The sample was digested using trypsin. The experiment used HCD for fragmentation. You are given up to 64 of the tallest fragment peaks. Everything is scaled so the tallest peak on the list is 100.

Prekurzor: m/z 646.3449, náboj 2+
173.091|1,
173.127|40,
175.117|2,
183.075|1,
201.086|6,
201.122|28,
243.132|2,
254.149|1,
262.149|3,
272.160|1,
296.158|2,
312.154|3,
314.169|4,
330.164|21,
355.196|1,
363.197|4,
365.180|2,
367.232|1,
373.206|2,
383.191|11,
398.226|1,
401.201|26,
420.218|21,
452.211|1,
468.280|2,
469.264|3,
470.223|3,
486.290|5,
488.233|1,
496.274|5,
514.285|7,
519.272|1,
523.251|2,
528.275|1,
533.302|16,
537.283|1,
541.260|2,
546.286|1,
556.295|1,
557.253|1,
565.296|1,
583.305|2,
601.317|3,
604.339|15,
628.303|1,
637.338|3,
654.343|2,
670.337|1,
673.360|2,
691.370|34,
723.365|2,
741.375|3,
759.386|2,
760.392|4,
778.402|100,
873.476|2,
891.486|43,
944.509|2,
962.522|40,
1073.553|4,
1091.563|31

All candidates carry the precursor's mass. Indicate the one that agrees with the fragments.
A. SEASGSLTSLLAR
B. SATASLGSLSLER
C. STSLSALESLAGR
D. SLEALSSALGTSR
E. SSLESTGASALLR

D
b and y ions matched in the spectrum: 1 for A, 1 for B, 1 for C, 18 for D and 1 for E.

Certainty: high
Annotation:
| m/z | ion |
|---|---|
| 175.117 | y1 |
| 262.149 | y2 |
| 363.197 | y3 |
| 420.218 | y4 |
| 533.302 | y5 |
| 604.339 | y6 |
| 691.370 | y7 |
| 778.402 | y8 |
| 891.486 | y9 |
| 962.522 | y10 |
| 1091.563 | y11 |
| 546.286 | y11^2 |
| 201.122 | b2 |
| 330.164 | b3 |
| 401.201 | b4 |
| 514.285 | b5 |
| 601.317 | b6 |
| 759.386 | b8 |
| 673.360 | y7-18 |
| 760.392 | y8-18 |
| 873.476 | y9-18 |
| 944.509 | y10-18 |
| 1073.553 | y11-18 |
| 537.283 | y11-18^2 |
| 312.154 | b3-18 |
| 383.191 | b4-18 |
| 496.274 | b5-18 |
| 583.305 | b6-18 |
| 670.337 | b7-18 |
| 741.375 | b8-18 |
| 173.127 | a2 |
| 373.206 | a4 |
| 486.290 | a5 |
| 637.338 | prec-18^2 |
| 173.091 | EA-28 internal |
| 183.075 | EA-18 internal |
| 201.086 | EA internal |
| 243.132 | LE internal |
| 254.149 | ALS-18 internal |
| 272.160 | ALS internal |
| 296.158 | LEA-18 internal |
| 314.169 | LEA internal |